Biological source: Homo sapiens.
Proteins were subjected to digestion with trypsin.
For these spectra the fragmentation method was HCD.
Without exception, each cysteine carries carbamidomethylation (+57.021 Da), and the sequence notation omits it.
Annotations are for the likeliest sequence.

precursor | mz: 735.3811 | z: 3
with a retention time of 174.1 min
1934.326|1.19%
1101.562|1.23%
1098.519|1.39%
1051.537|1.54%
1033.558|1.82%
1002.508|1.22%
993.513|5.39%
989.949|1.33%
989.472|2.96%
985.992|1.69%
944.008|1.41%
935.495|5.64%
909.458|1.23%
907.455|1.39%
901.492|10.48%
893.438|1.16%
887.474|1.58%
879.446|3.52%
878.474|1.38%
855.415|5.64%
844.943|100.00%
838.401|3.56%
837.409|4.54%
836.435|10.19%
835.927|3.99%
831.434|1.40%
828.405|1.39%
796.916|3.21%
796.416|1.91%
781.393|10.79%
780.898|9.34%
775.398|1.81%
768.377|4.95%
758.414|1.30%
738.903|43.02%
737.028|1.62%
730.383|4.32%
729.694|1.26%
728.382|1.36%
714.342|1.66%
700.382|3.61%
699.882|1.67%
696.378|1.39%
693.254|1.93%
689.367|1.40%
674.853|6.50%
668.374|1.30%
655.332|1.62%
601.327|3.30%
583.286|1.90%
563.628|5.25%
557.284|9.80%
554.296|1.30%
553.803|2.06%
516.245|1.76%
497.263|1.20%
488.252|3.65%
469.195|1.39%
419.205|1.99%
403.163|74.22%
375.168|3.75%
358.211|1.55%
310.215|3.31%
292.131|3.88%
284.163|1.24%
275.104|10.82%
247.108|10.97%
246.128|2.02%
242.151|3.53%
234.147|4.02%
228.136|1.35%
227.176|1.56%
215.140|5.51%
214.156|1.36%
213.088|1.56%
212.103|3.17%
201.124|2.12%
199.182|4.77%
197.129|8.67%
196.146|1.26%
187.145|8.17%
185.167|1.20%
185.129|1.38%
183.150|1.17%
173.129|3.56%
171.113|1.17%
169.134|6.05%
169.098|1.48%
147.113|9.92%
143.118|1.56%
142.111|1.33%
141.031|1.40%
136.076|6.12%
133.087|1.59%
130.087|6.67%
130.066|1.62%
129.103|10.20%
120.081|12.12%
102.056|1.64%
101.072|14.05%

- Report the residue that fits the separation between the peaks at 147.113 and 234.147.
  A gap of 87.034 fits serine (S), residue mass 87.032.

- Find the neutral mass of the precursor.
  Computed: 2203.121 Da. Method: (m/z − 1.00728) × 3.

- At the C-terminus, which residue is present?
  K = lysine.

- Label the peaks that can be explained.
  y1 (147.11), y2 (234.15), y8 (993.51), y8^2 (497.26), y9^2 (553.80), y11^2 (689.37), y12^2 (738.90), y13^2 (796.42), y14^2 (844.94), y15^2 (901.49), y15^3 (601.33), b2 (275.10), b3 (403.16), b4 (516.25), b9 (1098.52), b16^2 (985.99), y1-H2O (129.10), y1-NH3 (130.09), y8-H2O^2 (488.25), y12-NH3^2 (730.38), y14-NH3^2 (836.44), a2 (247.11), a3 (375.17), prec-NH3^3 (729.69), internal PD (213.09), internal QI-CO (214.16), internal QI (242.15), internal YQ (292.13), internal PDVRD (583.29), Imm-Q (101.07), Imm-E (102.06), Imm-F (120.08), Imm-Y (136.08), y13^2+i (796.92)

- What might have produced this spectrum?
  {"(pyro)-QYQIPDVRDIFAQQRESK": "almost certain"}